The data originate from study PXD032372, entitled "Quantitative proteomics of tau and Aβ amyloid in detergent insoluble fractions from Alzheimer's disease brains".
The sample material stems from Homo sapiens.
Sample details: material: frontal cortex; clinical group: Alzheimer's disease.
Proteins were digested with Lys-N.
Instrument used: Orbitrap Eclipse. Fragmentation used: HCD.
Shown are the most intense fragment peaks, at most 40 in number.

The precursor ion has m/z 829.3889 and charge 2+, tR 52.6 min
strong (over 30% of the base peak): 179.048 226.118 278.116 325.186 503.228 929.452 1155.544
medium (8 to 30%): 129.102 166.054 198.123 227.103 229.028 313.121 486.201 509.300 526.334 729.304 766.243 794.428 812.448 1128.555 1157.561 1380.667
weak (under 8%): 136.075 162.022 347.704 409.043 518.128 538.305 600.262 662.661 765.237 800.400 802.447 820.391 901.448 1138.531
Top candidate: KGLQVGGC(+57.02)EPEPQVC(+57.02)
Certainty: strong
Modifications: carbamidomethylation on C8 and carbamidomethylation on C15
Calculated monoisotopic mass: 1656.7600 Da
Matched intensity: 70%
Bonds covered: 6 of 14
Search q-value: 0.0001
From protein: Thimet oligopeptidase (THOP1, P52888)
Protein positions: 675-689
Species: Homo sapiens
Annotated peaks: [(179.05, "y_1"), (278.12, "y_2"), (503.23, "y_4"), (526.33, "b_5"), (800.40, "b_8"), (929.45, "b_9"), (1155.54, "b_11"), (1380.67, "b_13"), (486.20, "y_4-NH3"), (509.30, "b_5-NH3"), (1138.53, "b_11-NH3"), (820.39, "prec-H2O++"), (198.12, "internal-PQ-CO"), (226.12, "internal-PQ"), (227.10, "internal-EP"), (325.19, "internal-PQV")]